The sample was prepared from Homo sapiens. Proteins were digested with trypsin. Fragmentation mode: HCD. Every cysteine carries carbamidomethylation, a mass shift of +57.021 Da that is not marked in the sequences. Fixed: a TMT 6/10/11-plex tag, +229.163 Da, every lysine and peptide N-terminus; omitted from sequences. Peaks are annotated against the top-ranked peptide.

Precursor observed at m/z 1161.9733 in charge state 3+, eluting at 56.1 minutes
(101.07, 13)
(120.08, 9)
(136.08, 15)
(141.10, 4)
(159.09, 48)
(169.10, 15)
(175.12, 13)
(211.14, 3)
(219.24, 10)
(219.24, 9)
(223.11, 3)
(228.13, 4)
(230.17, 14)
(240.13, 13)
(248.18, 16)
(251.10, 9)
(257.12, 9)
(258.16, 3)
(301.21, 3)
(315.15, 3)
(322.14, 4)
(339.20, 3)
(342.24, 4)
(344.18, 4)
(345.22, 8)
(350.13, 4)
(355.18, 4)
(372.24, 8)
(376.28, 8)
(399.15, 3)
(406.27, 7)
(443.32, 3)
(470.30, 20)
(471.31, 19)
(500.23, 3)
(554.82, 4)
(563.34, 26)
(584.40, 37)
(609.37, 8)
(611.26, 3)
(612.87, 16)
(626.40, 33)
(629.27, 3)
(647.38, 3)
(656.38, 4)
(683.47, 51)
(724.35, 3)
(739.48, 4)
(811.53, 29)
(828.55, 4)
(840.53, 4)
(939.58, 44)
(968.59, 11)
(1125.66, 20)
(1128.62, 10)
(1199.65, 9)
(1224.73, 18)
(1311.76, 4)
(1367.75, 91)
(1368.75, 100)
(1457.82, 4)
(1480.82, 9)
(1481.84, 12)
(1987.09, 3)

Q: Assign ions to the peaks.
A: 175.12 y1 +R; 345.22 y3 +GL; 626.40 y6 +PAL; 739.48 y7 +L; 840.53 y8 +T; 968.59 y10 +GA; 1128.62 y11 +C; 1199.65 y12 +A; 1367.75 y14 +PA; 1480.82 y15 +I; 301.21 b1 +A; 372.24 b2 +A; 471.31 b3 +V; 584.40 b4 +L; 683.47 b5 +V; 811.53 b6 +Q; 939.58 b7 +Q; 1125.66 b8 +W; 1224.73 b9 +V; 1311.76 b10 +S; 609.37 y6-17; 443.32 a3; 141.10 internal-PA-28; 169.10 internal-PA; 211.14 internal-IP; 223.11 internal-SY-28; 228.13 internal-VQ; 240.13 internal-PAA; 251.10 internal-SY; 257.12 internal-QQ; 315.15 internal-QW; 322.14 internal-SYA; 339.20 internal-PALG; 344.18 internal-TEL; 350.13 internal-YAD; 101.07 immonium Q; 136.08 immonium Y; 159.09 immonium W; 230.17 tag ion; 1368.75 y14 M+1; 1481.84 y15 M+1

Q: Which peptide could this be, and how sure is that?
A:
1) AAVLVQQWVSYADTELIPAACGATLPALGLR (confident, 99%)

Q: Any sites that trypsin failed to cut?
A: There are none.

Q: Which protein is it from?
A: Valine--tRNA ligase (VARS1, P26640), residues 92 to 122.